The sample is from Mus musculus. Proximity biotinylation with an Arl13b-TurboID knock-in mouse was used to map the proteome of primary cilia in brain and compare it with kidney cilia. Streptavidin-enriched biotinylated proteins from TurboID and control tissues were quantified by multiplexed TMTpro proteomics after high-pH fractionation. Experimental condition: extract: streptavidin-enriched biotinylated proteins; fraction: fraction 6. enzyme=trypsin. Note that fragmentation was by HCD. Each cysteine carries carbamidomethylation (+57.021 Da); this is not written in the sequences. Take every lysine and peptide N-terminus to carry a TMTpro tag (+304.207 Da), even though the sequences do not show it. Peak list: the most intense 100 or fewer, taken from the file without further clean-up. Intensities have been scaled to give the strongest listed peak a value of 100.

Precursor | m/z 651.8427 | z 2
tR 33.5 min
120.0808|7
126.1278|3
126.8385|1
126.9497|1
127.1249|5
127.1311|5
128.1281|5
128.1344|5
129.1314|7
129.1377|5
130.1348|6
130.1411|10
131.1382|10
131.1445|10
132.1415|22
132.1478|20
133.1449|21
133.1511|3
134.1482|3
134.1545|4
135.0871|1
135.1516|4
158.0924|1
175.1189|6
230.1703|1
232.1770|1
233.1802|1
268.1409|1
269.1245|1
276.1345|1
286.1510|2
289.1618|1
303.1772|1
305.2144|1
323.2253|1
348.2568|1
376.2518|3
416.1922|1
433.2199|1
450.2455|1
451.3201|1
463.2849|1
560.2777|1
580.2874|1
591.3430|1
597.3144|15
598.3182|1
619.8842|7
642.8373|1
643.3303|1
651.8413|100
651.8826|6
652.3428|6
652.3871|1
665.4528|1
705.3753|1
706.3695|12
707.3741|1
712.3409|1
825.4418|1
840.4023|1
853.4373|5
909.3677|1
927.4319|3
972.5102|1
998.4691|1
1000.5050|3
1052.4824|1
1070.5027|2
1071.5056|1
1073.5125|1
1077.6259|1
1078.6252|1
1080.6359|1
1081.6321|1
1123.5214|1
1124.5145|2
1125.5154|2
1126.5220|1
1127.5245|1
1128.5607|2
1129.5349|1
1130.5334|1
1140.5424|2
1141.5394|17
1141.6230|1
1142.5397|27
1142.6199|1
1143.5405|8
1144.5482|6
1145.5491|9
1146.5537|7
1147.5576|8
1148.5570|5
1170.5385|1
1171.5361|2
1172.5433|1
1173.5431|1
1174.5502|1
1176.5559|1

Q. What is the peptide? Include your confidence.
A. ASQDFFQR, very high, 99%

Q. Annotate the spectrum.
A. 120.08 -> immonium F, 126.13 -> reporter, 127.12 -> reporter, 127.13 -> reporter, 128.13 -> reporter, 128.13 -> reporter, 129.13 -> reporter, 129.14 -> reporter, 130.13 -> reporter, 130.14 -> reporter, 131.14 -> reporter, 131.14 -> reporter, 132.14 -> reporter, 132.15 -> reporter, 133.14 -> reporter, 133.15 -> reporter, 134.15 -> reporter, 134.15 -> reporter, 135.15 -> reporter, 158.09 -> y1-NH3, 175.12 -> y1, 286.15 -> y2-NH3, 303.18 -> y2, 305.21 -> whole tag, 348.26 -> a1, 376.25 -> b1, 433.22 -> y3-NH3, 450.25 -> y3, 463.28 -> b2, 580.29 -> y4-NH3, 591.34 -> b3, 597.31 -> y4, 598.32 -> y4 iso1, 642.84 -> p-H2O(2+), 643.33 -> p-NH3(2+), 651.84 -> p(2+), 652.34 -> p(2+) iso1, 706.37 -> b4, 707.37 -> b4 iso1, 712.34 -> y5, 825.44 -> a5, 840.40 -> y6, 853.44 -> b5, 927.43 -> y7, 972.51 -> a6, 1000.51 -> b6, 1128.56 -> b7

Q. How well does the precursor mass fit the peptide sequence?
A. By calculation the m/z is 651.8417, which means an error of +1.5 ppm.

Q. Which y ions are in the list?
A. y1, y2, y3, y4, y5, y6 and y7.